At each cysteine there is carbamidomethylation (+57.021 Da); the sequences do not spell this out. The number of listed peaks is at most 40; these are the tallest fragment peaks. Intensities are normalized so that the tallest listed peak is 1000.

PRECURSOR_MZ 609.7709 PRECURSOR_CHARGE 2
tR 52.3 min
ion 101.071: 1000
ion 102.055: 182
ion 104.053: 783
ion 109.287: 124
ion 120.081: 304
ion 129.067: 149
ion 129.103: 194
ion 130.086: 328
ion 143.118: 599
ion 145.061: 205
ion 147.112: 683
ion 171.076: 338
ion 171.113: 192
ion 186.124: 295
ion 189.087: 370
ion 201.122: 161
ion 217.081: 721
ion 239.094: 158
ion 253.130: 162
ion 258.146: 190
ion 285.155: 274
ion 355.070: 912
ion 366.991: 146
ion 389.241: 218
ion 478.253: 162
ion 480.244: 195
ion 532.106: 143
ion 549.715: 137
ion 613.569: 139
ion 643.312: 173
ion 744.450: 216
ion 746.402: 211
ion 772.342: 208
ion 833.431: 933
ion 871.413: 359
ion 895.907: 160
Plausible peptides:
- TDMVEYFGEK [near certain, 99%]
Elemental formula: C54H79N11O19S
Theoretical neutral mass: 1217.5274 Da
Explained intensity: 40%
Bond coverage: 6 of 9
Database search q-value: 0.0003
Protein match: 5-methyltetrahydropteroyltriglutamate--homocysteine methyltransferase (metE, A0AAP4DIA7)
Position in protein: 492-501
Taxon: Bacillus amyloliquefaciens
Stretches of unproven order: T1-D2, F7-E9
Peak assignments:
  147.11 y1
  480.24 y4
  643.31 y5
  772.34 y6
  871.41 y7
  217.08 b2
  129.10 y1-H2O
  130.09 y1-NH3
  258.15 y2-H2O
  189.09 a2
  102.06 immonium E
  104.05 immonium M
  120.08 immonium F

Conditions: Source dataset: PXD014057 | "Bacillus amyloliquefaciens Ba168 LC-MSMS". Biological source: Bacillus amyloliquefaciens. Sample details: strain: Ba168 (CGMCC 6462); material: culture supernatant proteins; medium: inorganic nitrogen medium (glucose, ammonium sulfate); time: 72 h; extract: ammonium sulfate precipitate, tryptic digest. The protease here was trypsin. For these measurements the instrument was Q Exactive.